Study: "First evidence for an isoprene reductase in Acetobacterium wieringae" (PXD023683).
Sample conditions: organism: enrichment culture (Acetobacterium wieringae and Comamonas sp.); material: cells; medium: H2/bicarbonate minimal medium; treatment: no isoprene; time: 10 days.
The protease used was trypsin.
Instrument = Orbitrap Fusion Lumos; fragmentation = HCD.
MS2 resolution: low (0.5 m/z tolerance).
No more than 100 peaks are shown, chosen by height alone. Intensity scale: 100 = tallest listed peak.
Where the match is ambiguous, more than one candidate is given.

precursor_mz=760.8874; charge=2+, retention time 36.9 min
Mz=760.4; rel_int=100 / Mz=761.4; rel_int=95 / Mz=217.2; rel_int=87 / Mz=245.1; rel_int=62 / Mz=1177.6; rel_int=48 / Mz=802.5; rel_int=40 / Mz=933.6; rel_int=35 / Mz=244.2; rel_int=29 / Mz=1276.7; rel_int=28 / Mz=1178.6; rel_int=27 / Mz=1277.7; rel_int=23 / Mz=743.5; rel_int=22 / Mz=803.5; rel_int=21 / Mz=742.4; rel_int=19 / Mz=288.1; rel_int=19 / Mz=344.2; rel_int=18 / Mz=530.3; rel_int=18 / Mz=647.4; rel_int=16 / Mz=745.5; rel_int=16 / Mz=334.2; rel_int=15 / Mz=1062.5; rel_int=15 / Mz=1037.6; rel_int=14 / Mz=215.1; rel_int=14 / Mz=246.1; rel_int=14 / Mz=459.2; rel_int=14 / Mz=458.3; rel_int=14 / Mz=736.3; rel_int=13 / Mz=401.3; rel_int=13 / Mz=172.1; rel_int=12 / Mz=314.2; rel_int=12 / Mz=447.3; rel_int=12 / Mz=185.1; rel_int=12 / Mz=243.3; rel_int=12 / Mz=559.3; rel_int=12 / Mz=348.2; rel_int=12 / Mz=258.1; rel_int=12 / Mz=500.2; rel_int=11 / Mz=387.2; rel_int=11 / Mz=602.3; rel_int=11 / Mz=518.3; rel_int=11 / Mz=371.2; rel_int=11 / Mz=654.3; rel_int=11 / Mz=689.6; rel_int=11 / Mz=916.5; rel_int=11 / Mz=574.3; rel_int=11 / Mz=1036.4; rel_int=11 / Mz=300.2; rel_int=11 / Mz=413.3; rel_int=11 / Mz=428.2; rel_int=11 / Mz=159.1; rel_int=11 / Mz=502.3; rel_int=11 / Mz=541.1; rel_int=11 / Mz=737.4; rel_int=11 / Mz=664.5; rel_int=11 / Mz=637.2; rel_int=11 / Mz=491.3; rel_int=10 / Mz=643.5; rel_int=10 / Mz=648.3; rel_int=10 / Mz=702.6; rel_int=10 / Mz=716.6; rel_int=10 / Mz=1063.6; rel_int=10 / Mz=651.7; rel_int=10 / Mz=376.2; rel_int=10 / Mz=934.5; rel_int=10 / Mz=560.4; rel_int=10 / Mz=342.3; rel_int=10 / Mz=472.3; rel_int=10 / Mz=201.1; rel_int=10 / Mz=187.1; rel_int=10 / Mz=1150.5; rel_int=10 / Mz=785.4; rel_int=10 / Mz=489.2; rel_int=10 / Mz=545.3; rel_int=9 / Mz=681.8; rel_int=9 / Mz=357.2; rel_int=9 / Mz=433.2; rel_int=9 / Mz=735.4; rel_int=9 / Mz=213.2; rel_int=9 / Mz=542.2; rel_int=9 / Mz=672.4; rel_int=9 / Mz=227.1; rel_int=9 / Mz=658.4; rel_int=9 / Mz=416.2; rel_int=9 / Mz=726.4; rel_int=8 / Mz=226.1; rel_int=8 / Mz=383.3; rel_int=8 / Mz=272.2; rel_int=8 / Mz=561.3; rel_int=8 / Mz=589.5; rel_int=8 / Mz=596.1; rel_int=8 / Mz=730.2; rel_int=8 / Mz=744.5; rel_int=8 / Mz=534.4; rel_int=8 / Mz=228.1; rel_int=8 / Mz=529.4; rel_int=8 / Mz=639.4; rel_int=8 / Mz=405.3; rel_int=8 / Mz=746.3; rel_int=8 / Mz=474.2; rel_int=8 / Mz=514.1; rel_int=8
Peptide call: MLVDEMGSLSTLPK [secure]
Theoretical neutral mass: 1519.7626 Da | Cleavages seen: 11 of 13 | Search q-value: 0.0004 | Precursor neutral mass: 1519.760 Da | Residues whose order the peaks leave open: M1-L2, P13-K14
Peak identities: 217.2 (a2) | 227.1 (b2-H2O or y2-NH3) | 244.2 (y2) | 245.1 (b2) | 344.2 (b3) | 357.2 (y3) | 458.3 (y4) | 459.2 (b4) | 545.3 (y5) | 589.5 (y11²⁺) | 658.4 (y6) | 745.5 (y7) | 746.3 (y7 isotope) | 802.5 (y8) | 803.5 (y8 isotope) | 916.5 (y9-NH3) | 933.6 (y9) | 934.5 (y9 isotope) | 1062.5 (y10) | 1177.6 (y11) | 1178.6 (y11 isotope) | 1276.7 (y12)